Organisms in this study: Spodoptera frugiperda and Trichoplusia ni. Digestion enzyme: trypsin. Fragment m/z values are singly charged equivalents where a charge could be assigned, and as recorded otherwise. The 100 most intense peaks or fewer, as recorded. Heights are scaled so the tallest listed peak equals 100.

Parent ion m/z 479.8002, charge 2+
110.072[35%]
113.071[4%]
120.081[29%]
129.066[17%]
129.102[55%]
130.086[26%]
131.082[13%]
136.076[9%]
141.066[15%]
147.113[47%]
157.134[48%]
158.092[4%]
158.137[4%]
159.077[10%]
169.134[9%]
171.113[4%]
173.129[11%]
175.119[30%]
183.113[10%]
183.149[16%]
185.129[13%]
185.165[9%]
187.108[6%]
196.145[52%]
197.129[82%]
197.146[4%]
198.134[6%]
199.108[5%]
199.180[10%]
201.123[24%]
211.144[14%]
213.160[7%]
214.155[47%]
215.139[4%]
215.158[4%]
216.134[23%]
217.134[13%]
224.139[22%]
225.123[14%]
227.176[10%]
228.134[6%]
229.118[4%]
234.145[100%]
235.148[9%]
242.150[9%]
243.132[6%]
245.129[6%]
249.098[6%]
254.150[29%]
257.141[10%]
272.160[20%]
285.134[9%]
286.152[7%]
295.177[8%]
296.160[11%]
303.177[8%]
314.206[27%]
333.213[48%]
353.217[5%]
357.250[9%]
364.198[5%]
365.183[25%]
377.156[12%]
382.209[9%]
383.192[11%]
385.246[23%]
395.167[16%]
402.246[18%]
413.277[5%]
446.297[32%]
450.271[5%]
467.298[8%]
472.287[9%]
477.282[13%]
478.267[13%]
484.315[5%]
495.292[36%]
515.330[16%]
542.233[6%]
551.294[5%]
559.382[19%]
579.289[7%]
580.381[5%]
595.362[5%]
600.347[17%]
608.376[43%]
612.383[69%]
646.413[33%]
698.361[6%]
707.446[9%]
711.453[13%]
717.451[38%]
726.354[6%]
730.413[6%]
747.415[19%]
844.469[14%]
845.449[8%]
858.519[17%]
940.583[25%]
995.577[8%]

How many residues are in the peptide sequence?
Number of residues: 9.

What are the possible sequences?
1. QLASLLVSK - firm

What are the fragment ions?
y1-H2O+	129.10
y1-NH3+	130.09
y1+	147.11
a2+	214.16
y4-NH3++	215.14
a2+ iso1	215.16
y2-H2O+	216.13
b2-H2O+	224.14
b2-NH3+	225.12
y2+	234.15
y2+ iso1	235.15
b2+	242.15
internal-LAS-H2O	254.15
internal-LAS	272.16
b3-H2O+	295.18
b3-NH3+	296.16
internal-SLL	314.21
y3+	333.21
b4-H2O+	382.21
b4-NH3+	383.19
internal-LASL	385.25
internal-SLLV	413.28
y4+	446.30
b5-H2O+	495.29
y5+	559.38
b6-H2O+	608.38
y6+	646.41
b7-H2O+	707.45
y7+	717.45

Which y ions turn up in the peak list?
y1, y2, y3, y4, y5, y6 and y7.

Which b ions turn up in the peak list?
b2.

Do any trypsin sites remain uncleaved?
No missed cleavages.